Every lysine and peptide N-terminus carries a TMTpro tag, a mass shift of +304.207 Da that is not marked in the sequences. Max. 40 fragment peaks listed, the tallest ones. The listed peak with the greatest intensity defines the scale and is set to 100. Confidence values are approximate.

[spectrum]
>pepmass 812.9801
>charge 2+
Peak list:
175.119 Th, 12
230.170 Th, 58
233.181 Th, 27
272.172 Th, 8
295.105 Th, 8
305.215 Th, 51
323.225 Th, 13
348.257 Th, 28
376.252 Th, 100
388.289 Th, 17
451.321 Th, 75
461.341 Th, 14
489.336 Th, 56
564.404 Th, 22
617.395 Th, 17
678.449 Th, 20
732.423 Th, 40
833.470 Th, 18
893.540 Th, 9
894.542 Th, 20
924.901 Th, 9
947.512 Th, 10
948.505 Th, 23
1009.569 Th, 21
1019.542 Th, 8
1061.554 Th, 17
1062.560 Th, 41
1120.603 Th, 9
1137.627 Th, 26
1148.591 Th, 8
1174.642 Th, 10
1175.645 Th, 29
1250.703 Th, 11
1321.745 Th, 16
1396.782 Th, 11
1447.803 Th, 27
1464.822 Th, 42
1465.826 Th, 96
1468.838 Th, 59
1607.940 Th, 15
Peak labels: b1 at 376.25, y1 at 451.32, b2 at 489.34, whole tag at 305.22, b4 at 732.42, a1 at 348.26, y2 at 564.40, y3 at 678.45, b5 at 833.47, b3 at 617.40, b7 at 1061.55, a2 at 461.34, b8 at 1174.64, b6 at 947.51, y5 at 893.54
Best match: AIQDTNNLK
Confidence: 99%
Modified residues: only the fixed ones
Calculated monoisotopic mass: 1623.9441 Da
Mass error: +0.9 ppm
Cleavages seen: 8 of 8
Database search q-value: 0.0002
Stretches of unproven order: none

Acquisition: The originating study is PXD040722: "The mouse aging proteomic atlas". The sample under study is from Mus musculus. Experimental condition: strain: C57BL/6J; genotype: wild type; mixed in run: ages 6, 15, 24 and 30 months. Cleavage enzyme: trypsin. Instrument for these spectra: Orbitrap Fusion Lumos.